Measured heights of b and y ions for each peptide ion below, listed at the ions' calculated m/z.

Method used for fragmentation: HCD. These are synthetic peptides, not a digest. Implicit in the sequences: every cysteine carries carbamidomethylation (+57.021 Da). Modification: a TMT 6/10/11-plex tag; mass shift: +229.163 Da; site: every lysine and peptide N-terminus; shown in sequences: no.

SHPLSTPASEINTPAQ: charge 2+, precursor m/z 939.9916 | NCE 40
  454.261	100 [b2]
  315.166	61 [y3]
  147.076	58 [y1]
  218.114	43 [y2]
  664.398	36 [b4]
  317.202	30 [b1]
  852.478	28 [b6]
  751.430	23 [b5]
  510.787	12 [b8^2]
  1236.642	10 [b10]
  416.214	8 [y4]
  618.825	8 [b10^2]
  551.314	7 [b3]
  1020.568	6 [b8]
  554.303	4 [b9^2]
  1107.600	3 [b9]
  1463.769	3 [b12]

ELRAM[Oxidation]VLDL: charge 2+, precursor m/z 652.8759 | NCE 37
  587.329	100 [b8^2]
  247.129	60 [y2]
  359.213	50 [b1]
  459.281	50 [y4]
  529.815	30 [b7^2]
  132.102	20 [y1]
  423.739	20 [b5^2]
  473.273	20 [b6^2]
  350.221	15 [b4^2]
  360.213	15 [y3]
  472.297	15 [b2]
  473.773	10 [y8^2]
  628.398	10 [b3]

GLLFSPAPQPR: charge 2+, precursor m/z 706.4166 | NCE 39
  400.276	100 [b2]
  513.360	72 [b3]
  287.192	70 [b1]
  747.460	48 [b5]
  272.172	45 [y2]
  660.428	42 [b4]
  665.373	35 [y6]
  915.550	32 [b7]
  899.473	27 [y8]
  752.405	25 [y7]
  497.283	24 [y4]
  1012.557	20 [y9]
  175.119	17 [y1]
  1125.641	7 [y10]
  1140.661	7 [b9]
  568.320	4 [y5]
  844.513	3 [b6]

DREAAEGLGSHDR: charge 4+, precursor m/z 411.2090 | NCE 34
  479.743	100 [b7^2]
  451.232	32 [b6^2]
  214.106	28 [y3^2]
  571.258	24 [y5]
  427.205	18 [y3]
  564.796	18 [b9^2]
  175.119	17 [y1]
  290.146	17 [y2]
  386.711	14 [b5^2]
  257.622	12 [y4^2]
  286.133	12 [y5^2]
  514.237	10 [y4]
  536.285	10 [b8^2]
  608.312	4 [b10^2]
  251.153	3 [b2^2]
  315.674	3 [b3^2]
  342.675	3 [y6^2]
  351.193	3 [b4^2]
  345.197	2 [b1]
  371.186	2 [y7^2]
  684.342	2 [y6]
  958.479	2 [b7]
  489.906	1 [b12^3]
  741.364	1 [y7]

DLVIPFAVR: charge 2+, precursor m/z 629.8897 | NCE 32
  670.434	100 [b4]
  914.582	56 [y8]
  557.350	48 [b3]
  175.119	42 [y1]
  589.346	30 [y5]
  801.498	28 [y7]
  345.197	27 [b1]
  985.592	26 [b7]
  702.430	21 [y6]
  458.281	20 [b2]
  1084.660	14 [b8]
  274.187	2 [y2]
  767.486	2 [b5]

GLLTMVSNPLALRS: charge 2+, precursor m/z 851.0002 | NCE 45
  287.192	100 [b1]
  400.276	83 [b2]
  614.407	69 [b4]
  745.448	58 [b5]
  513.360	48 [b3]
  656.409	20 [y6]
  844.516	20 [b6]
  1045.591	16 [b8]
  931.548	14 [b7]
  262.151	12 [y2]
  770.452	9 [y7]
  375.235	8 [y3]
  446.272	8 [y4]
  857.484	7 [y8]
  1087.593	7 [y10]
  1188.641	6 [y11]
  956.552	4 [y9]
  429.246	3 [y8^2]
  1301.725	3 [y12]
  559.356	2 [y5]

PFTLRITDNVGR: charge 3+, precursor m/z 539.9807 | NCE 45
  445.252	100 [y4]
  175.119	99 [y1]
  575.339	63 [b3]
  587.345	58 [b8^2]
  474.291	52 [b2]
  661.326	42 [y6]
  774.410	36 [y7]
  644.367	24 [b9^2]
  560.279	21 [y5]
  232.140	20 [y2]
  688.423	18 [b4]
  331.209	14 [y3]
  422.766	13 [b5^2]
  646.359	6 [y11^2]
  722.411	6 [b11^2]
  522.301	5 [y9^2]
  327.223	4 [b1]
  1287.726	3 [b9]
  479.308	2 [b6^2]
  572.825	2 [y10^2]
  1173.683	2 [b8]
  465.759	1 [y8^2]

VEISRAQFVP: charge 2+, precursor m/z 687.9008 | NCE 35
  630.369	100 [b9^2]
  580.835	78 [b8^2]
  116.071	28 [y1]
  329.239	22 [b1]
  507.301	22 [b7^2]
  458.281	16 [b2]
  1046.563	15 [y9]
  407.753	11 [b5^2]
  571.365	11 [b3]
  917.520	9 [y8]
  215.139	8 [y2]
  443.271	5 [b6^2]
  658.397	5 [b4]
  804.436	5 [y7]
  1160.662	5 [b8]
  1259.731	5 [b9]
  1013.594	3 [b7]
  717.404	1 [y6]
  814.498	1 [b5]
  885.536	1 [b6]